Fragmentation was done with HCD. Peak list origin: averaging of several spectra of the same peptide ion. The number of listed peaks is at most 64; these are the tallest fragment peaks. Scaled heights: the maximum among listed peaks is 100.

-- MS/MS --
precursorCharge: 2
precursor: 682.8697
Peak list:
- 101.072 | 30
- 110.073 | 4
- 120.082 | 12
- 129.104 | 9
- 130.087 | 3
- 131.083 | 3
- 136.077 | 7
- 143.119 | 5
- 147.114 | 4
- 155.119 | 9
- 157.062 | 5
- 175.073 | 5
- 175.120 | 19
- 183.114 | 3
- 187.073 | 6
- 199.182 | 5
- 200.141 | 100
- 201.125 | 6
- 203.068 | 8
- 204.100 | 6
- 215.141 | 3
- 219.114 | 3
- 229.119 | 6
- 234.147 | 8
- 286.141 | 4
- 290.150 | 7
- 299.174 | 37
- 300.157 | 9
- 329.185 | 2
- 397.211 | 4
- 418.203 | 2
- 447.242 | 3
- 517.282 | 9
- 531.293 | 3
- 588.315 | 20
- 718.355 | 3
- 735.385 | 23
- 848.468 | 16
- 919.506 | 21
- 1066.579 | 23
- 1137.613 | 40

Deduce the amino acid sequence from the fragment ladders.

For precursor m/z 682.8697 and charge 2+: neutral mass 1363.725 Da.

The y series goes from the C-terminus, and its starting value is water plus a proton (19.018):
y1 175.120: +156.102 = R
y2 290.150: +115.030 = D
y4 531.293: +241.143 = a gap that may be L/I + Q (this step gives no order)
y5 588.315: +57.022 = G
y6 735.385: +147.070 = F
y7 848.468: +113.083 = L/I
y8 919.506: +71.038 = A
y9 1066.579: +147.073 = F
y10 1137.613: +71.034 = A
Subtract the last y ion from the whole peptide (MH+): 227.12 = a gap that may be A + R, or L/I + N, or Q + V (this step gives no order)

In the b series, reading runs from the N-terminus and begins at a proton (1.007):
b 299.174: +298.167 = unidentified residues
b 517.282: +218.108 = a gap that may be A + F (this step gives no order)

That gives [227.12 Da]AFALFG[241.143 Da]DR; these steps do not settle the rest. Read L as L or I.

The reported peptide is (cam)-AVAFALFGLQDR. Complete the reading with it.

(cam)-AV accounts for the 227.12 gap (calc. 227.127).
LQ accounts for the 241.143 gap (calc. 241.143).
Peptide mass: 1363.725 Da (calculated).

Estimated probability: 0.99
Assignments:
a1 101.072
imm F 120.082
y1 175.120
a2 200.141
internal AF 219.114
y2 290.150
b3 299.174
b5 517.282
y4 531.293
y5 588.315
y6-NH3 718.355
y6 735.385
y7 848.468
y8 919.506
y9 1066.579
y10 1137.613